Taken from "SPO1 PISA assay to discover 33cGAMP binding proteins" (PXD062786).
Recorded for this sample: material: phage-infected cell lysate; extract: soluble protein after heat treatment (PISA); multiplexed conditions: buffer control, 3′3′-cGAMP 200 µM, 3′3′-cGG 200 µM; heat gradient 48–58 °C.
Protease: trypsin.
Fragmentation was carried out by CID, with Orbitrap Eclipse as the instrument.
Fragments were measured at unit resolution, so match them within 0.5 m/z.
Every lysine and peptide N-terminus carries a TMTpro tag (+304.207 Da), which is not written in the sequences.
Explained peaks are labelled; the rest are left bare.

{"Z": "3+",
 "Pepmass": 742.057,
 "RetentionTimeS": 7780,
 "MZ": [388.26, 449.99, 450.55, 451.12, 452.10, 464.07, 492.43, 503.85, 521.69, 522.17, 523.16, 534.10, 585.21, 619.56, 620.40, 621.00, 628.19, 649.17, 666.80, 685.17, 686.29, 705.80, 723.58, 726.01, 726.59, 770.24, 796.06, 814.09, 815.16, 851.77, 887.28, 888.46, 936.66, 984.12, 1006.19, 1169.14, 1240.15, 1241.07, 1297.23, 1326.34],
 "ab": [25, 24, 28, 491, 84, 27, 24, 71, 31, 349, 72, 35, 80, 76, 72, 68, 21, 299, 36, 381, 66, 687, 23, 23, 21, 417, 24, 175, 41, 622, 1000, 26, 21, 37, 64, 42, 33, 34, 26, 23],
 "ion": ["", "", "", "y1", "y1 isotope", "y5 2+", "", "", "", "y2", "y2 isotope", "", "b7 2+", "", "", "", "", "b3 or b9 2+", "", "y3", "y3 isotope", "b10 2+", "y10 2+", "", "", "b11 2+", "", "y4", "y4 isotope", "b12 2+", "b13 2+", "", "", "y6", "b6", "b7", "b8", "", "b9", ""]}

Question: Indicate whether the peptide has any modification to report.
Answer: No reportable modification.

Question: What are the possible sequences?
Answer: ENTEDIYAGIEYAK (0.99)

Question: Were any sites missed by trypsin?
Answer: It has none.

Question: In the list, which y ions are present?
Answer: y1, y2, y3, y4, y5, y6 and y10.

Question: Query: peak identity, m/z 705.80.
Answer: That's b10 2+ at m/z 705.80, in other words the first 10 residues (ENTEDIYAGI), charge 2+.

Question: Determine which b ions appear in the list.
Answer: b6, b7, b8, b9, b10, b11, b12 and b13.